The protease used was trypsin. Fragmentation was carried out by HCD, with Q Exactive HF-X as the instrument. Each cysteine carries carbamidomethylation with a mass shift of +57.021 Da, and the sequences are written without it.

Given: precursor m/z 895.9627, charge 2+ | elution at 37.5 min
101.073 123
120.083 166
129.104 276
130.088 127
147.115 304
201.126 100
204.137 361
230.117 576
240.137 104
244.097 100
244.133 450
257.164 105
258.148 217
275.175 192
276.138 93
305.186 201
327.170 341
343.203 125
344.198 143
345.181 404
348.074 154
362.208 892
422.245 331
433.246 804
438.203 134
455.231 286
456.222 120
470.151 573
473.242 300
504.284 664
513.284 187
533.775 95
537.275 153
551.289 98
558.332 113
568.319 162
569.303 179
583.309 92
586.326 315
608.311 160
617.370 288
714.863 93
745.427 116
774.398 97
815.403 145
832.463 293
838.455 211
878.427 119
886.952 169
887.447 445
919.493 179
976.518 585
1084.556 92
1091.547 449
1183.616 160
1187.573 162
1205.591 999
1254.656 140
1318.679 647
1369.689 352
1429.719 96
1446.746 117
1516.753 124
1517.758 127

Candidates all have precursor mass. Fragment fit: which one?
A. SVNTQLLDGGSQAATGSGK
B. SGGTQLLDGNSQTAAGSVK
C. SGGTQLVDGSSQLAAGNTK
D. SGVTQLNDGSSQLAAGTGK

Option D. The b and y ion matches total 2 for A, 1 for B, 5 for C and 22 for D.

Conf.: confident, 99%
Peaks accounted for:
imm Q: 101.07
y1-H2O: 129.10
y1-NH3: 130.09
y1: 147.12
internal-VT: 201.13
y2: 204.14
internal-TQ: 230.12
internal-GVT-H2O: 240.14
b3: 244.13
internal-GVT: 258.15
y3: 305.19
b4-H2O: 327.17
internal-TQL: 343.20
y4-H2O: 344.20
b4: 345.18
y4: 362.21
y5: 433.25
b5-H2O: 455.23
b5: 473.24
y6: 504.28
y12-H2O++: 537.28
a6: 558.33
b6-H2O: 568.32
b6-NH3: 569.30
b6: 586.33
y7: 617.37
y15-H2O++: 714.86
y8: 745.43
y16++: 774.40
b8: 815.40
y9: 832.46
precursor-H2O++: 886.95
precursor-NH3++: 887.45
y10: 919.49
y11: 976.52
y12: 1091.55
y13-H2O: 1187.57
y13: 1205.59
y14: 1318.68
b15: 1429.72
y15: 1446.75